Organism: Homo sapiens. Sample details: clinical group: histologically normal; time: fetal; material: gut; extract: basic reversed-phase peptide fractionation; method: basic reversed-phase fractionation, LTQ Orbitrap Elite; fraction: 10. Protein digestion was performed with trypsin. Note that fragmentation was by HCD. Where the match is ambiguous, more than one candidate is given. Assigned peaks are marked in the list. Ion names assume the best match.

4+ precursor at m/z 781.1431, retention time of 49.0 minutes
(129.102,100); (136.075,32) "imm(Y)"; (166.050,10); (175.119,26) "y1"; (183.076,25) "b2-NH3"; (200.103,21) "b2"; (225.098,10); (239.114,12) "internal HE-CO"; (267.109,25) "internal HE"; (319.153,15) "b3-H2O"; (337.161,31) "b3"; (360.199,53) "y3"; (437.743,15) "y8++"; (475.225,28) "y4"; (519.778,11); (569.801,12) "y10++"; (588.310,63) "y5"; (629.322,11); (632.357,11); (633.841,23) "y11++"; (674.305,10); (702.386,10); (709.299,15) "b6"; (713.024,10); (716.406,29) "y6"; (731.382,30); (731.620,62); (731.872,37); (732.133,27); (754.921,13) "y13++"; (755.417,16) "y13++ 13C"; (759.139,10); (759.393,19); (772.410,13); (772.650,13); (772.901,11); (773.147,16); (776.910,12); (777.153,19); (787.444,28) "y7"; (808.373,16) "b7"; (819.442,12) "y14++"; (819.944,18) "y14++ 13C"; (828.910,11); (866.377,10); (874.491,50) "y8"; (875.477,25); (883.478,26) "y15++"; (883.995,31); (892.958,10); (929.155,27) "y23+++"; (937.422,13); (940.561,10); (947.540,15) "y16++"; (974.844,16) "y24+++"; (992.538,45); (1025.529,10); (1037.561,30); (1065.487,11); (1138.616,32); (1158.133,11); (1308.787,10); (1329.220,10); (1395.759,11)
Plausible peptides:
  AQHEDQVEQYKKELEKTYSAKLDNAR | 99%
Molecular formula: C134H213N39O47
Calculated monoisotopic mass: 3120.5476 Da
Mass error: -1.4 ppm
Bond coverage: 17 of 25
Observed mass: 3120.543 Da
Residues whose order the peaks leave open: A1-Q2, E4-Q6, E8-Y10, L14-E15, T17-Y18, N24-A25